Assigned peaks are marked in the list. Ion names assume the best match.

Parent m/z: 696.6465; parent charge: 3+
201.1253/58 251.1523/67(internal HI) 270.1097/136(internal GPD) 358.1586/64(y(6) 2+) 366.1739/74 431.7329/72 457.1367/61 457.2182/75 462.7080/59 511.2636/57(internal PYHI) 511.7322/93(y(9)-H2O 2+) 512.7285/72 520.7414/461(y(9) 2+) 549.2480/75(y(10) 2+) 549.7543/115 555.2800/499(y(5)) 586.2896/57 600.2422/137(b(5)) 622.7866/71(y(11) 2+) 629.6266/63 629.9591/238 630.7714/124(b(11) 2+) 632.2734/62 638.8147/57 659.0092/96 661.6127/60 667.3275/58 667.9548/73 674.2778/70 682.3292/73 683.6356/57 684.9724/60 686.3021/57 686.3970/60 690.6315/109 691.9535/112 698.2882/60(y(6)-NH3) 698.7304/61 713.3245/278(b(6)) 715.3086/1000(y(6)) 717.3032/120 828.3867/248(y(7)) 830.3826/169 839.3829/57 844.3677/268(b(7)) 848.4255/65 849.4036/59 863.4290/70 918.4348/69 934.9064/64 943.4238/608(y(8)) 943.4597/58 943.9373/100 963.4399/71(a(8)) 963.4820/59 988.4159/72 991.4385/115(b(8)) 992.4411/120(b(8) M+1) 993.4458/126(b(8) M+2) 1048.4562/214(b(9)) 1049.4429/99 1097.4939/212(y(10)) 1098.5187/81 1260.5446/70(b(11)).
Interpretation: DSPYHIMFGPDIC(cam)GYSTK - near certain, 99%
Mods: carbamidomethylation on C13
Formula: C93H134N22O29S2
Calculated mass: 2086.9128 Da
Error: +2.3 ppm
Intensity explained: 62%
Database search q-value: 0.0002
Precursor neutral mass: 2086.918 Da
Termini: one end was not made by the enzyme
Residues whose order the peaks leave open: D1-H5, G14-K18

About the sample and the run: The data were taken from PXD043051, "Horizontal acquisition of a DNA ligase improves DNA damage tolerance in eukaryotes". The biological material was derived from Adineta vaga. Experimental condition: material: whole animal soluble protein extract. Digest: trypsin. Mass spectrometer used: timsTOF Pro.